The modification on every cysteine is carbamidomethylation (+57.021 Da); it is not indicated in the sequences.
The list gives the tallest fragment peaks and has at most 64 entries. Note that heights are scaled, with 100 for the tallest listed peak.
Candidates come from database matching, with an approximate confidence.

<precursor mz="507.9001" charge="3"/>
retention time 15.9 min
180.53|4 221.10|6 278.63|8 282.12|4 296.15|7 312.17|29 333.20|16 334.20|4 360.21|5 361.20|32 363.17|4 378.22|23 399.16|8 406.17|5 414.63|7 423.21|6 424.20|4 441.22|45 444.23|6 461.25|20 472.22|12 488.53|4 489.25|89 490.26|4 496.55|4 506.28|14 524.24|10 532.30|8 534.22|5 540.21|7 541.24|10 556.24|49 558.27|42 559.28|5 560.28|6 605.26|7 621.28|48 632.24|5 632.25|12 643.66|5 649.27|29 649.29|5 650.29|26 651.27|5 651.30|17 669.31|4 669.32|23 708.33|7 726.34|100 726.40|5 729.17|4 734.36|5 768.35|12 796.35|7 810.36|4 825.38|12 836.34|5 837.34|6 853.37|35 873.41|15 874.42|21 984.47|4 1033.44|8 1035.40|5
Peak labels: 312.17 [y2 +HR]; 441.22 [y3 +E]; 556.24 [y4 +D]; 278.63 [y4(2+)]; 669.32 [y5 +L]; 726.34 [y6 +G]; 873.41 [y7 +F]; 1033.44 [y8 +C]; 361.20 [b3 +RGF]; 489.25 [b4 +Q]; 649.29 [b5 +C]; 796.35 [b6 +F]; 853.37 [b7 +G]; 541.24 [b9(2+) +LD]; 423.21 [y3-H2O]; 424.20 [y3-NH3]; 651.30 [y5-H2O]; 708.33 [y6-H2O]; 472.22 [b4-NH3]; 632.25 [b5-NH3]; 836.34 [b7-NH3]; 333.20 [a3]; 461.25 [a4]; 621.28 [a5]; 768.35 [a6]; 825.38 [a7]
Likeliest peptide: RGFQCFGLDEHR
How sure: secure
Other possibilities: none found
Elemental formula: C65H96N22O19S
Error: -10.4 ppm
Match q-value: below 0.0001
Neutral mass: 1520.678 Da
Stretches of unproven order: R1-F3, H11-R12

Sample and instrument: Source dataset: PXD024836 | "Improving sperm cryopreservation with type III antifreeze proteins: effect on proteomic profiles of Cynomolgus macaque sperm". Recorded for this sample: organism: Macaca fascicularis; material: sperm. The peptides result from digestion with trypsin. Acquired on timsTOF Pro.